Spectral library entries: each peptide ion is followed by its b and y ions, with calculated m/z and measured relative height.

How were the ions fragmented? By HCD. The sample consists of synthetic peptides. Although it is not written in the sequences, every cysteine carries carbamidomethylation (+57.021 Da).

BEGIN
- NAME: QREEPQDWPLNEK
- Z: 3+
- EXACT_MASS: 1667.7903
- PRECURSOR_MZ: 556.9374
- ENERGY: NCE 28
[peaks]
147.113 (90) "y1"
272.130 (30) "b4(2+)"
300.671 (220) "y5(2+)"
320.656 (90) "b5(2+)"
384.685 (100) "b6(2+)"
390.198 (100) "y3"
393.711 (50) "y6(2+)"
414.210 (30) "b3"
442.199 (150) "b7(2+)"
451.224 (20) "y7(2+)"
503.282 (90) "y4"
535.239 (120) "b8(2+)"
543.252 (340) "b4"
563.780 (50) "y9(2+)"
600.335 (1000) "y5"
640.305 (80) "b5"
768.363 (80) "b6"
786.414 (210) "y6"
883.390 (400) "b7"
901.441 (270) "y7"
1069.470 (50) "b8"
END

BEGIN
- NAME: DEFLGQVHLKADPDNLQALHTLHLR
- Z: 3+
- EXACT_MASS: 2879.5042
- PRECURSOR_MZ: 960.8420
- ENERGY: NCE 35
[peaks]
175.119 (456) "y1"
245.077 (1000) "b2"
288.203 (158) "y2"
388.730 (211) "y6(2+)"
392.145 (772) "b3"
425.262 (298) "y3"
445.272 (70) "y7(2+)"
480.791 (70) "y8(2+)"
505.229 (158) "b4"
538.346 (228) "y4"
544.820 (88) "y9(2+)"
562.251 (88) "b5"
601.362 (53) "y10(2+)"
639.394 (526) "y5"
658.383 (158) "y11(2+)"
677.344 (53) "b12(2+)"
690.309 (123) "b6"
715.897 (18) "y12(2+)"
764.423 (474) "y13(2+)"
776.453 (754) "y6"
789.378 (88) "b7"
821.937 (70) "y14(2+)"
840.405 (70) "b15(2+)"
857.455 (70) "y15(2+)"
889.537 (421) "y7"
896.947 (53) "b16(2+)"
921.503 (211) "y16(2+)"
926.437 (175) "b8"
978.045 (88) "y17(2+)"
996.495 (35) "b18(2+)"
1039.521 (105) "b9"
1046.574 (175) "y18(2+)"
1088.632 (368) "y9"
1096.108 (53) "y19(2+)"
1121.566 (35) "b20(2+)"
1167.616 (53) "b10"
1172.090 (18) "b21(2+)"
1188.648 (70) "y21(2+)"
1201.716 (53) "y10"
1238.653 (35) "b11"
1315.759 (88) "y11"
1353.680 (105) "b12"
1527.839 (35) "y13"
END

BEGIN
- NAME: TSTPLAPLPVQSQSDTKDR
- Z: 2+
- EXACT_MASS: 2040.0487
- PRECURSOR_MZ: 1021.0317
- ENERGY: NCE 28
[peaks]
175.119 (36) "y1"
500.271 (71) "b5"
519.289 (107) "y4"
571.309 (214) "b6"
630.813 (143) "y11(2+)"
735.881 (464) "y13(2+)"
771.400 (286) "y14(2+)"
781.445 (107) "b8"
876.468 (1000) "y16(2+)"
926.992 (179) "y17(2+)"
936.438 (71) "y8"
1064.497 (71) "y9"
1260.618 (464) "y11"
1470.755 (857) "y13"
1541.792 (71) "y14"
END

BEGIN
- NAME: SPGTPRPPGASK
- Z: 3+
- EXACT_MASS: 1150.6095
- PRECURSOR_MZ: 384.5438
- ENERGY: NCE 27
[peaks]
147.113 (100) "y1"
185.092 (163) "b2"
234.145 (88) "y2"
242.114 (38) "b3"
305.182 (13) "y3"
343.161 (38) "b4"
405.235 (700) "y8(2+)"
455.759 (200) "y9(2+)"
459.256 (25) "y5"
459.743 (50) "b10(2+)"
484.270 (1000) "y10(2+)"
532.796 (225) "y11(2+)"
556.309 (100) "y6"
809.463 (125) "y8"
END

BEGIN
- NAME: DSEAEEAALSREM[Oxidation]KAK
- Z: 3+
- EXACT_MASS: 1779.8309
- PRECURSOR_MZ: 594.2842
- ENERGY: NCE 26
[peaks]
203.066 (200) "b2"
332.109 (130) "b3"
403.146 (90) "b4"
433.232 (30) "y7(2+)"
489.774 (50) "y8(2+)"
493.280 (10) "y4"
525.292 (90) "y9(2+)"
532.189 (30) "b5"
560.811 (180) "y10(2+)"
625.332 (350) "y11(2+)"
661.231 (10) "b6"
689.853 (650) "y12(2+)"
725.372 (1000) "y13(2+)"
789.893 (510) "y14(2+)"
833.409 (20) "y15(2+)"
END

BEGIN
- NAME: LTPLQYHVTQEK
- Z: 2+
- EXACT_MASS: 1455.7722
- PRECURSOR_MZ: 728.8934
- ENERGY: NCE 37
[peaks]
147.113 (410) "y1"
215.139 (310) "b2"
276.155 (280) "y2"
312.192 (90) "b3"
371.198 (120) "y6(2+)"
404.214 (120) "y3"
452.730 (50) "y7(2+)"
505.262 (1000) "y4"
516.759 (70) "y8(2+)"
573.301 (170) "y9(2+)"
604.330 (510) "y5"
621.828 (390) "y10(2+)"
672.351 (40) "y11(2+)"
741.389 (770) "y6"
904.452 (670) "y7"
1032.511 (380) "y8"
1145.595 (270) "y9"
1242.648 (350) "y10"
END

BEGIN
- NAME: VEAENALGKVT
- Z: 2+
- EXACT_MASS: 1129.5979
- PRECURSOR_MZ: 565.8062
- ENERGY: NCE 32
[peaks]
120.066 (160) "y1"
219.134 (120) "y2"
229.118 (1000) "b2"
300.155 (220) "b3"
347.229 (100) "y3"
404.250 (350) "y4"
429.198 (60) "b4"
456.743 (30) "b9(2+)"
506.277 (20) "b10(2+)"
517.334 (190) "y5"
543.241 (30) "b5"
588.372 (110) "y6"
614.278 (90) "b6"
702.414 (180) "y7"
727.362 (60) "b7"
831.457 (100) "y8"
902.494 (390) "y9"
912.479 (110) "b9"
1011.547 (40) "b10"
1031.537 (100) "y10"
END

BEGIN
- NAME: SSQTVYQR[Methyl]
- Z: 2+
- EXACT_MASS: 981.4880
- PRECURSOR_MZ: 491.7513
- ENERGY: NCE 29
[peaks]
175.071 (150) "b2"
189.135 (180) "y1"
317.193 (210) "y2"
404.178 (110) "b4"
404.719 (20) "y6(2+)"
480.257 (790) "y3"
579.325 (470) "y4"
680.373 (1000) "y5"
808.431 (290) "y6"
END

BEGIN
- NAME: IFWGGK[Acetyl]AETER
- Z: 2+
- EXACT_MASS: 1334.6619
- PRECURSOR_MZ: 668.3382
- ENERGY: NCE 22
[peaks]
175.119 (10) "y1"
261.160 (180) "b2"
304.162 (10) "y2"
405.209 (40) "y3"
447.239 (80) "b3"
504.261 (60) "b4"
534.252 (40) "y4"
538.262 (1000) "y9(2+)"
561.282 (10) "b5"
605.289 (90) "y5"
611.796 (180) "y10(2+)"
731.388 (40) "b6"
775.394 (20) "y6"
802.425 (20) "b7"
832.416 (110) "y7"
889.437 (330) "y8"
931.467 (20) "b8"
1075.517 (350) "y9"
1222.585 (20) "y10"
END

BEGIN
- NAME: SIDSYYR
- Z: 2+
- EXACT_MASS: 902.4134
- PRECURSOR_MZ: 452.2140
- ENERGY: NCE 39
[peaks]
175.119 (530) "y1"
201.123 (350) "b2"
316.150 (20) "b3"
338.182 (110) "y2"
501.246 (80) "y3"
588.278 (690) "y4"
703.305 (1000) "y5"
END

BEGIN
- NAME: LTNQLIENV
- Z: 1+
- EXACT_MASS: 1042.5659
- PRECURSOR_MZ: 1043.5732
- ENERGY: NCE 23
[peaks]
232.129 (30) "y2"
457.241 (290) "b4"
474.256 (40) "y4"
570.325 (910) "b5"
587.340 (110) "y5"
683.409 (1000) "b6"
715.398 (100) "y6"
812.451 (530) "b7"
829.441 (90) "y7"
926.494 (390) "b8"
END

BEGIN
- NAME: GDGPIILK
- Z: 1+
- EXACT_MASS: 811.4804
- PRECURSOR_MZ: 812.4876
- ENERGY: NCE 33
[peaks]
147.113 (260) "y1"
230.077 (70) "b3"
260.197 (440) "y2"
327.130 (320) "b4"
373.281 (590) "y3"
440.214 (1000) "b5"
486.365 (40) "y4"
553.298 (750) "b6"
583.418 (110) "y5"
640.439 (730) "y6"
666.382 (180) "b7"
END

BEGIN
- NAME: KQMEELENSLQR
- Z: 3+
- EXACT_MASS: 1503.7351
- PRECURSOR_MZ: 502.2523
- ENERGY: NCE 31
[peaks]
175.119 (230) "y1"
208.634 (10) "y3(2+)"
252.150 (20) "y4(2+)"
257.161 (50) "b2"
303.178 (350) "y2"
309.172 (10) "y5(2+)"
323.647 (30) "b5(2+)"
380.189 (30) "b6(2+)"
388.201 (90) "b3"
416.262 (340) "y3"
503.294 (490) "y4"
517.244 (150) "b4"
545.248 (20) "b9(2+)"
617.337 (1000) "y5"
646.286 (750) "b5"
746.379 (360) "y6"
759.371 (420) "b6"
859.463 (40) "y7"
888.413 (130) "b7"
1002.456 (30) "b8"
1089.488 (10) "b9"
END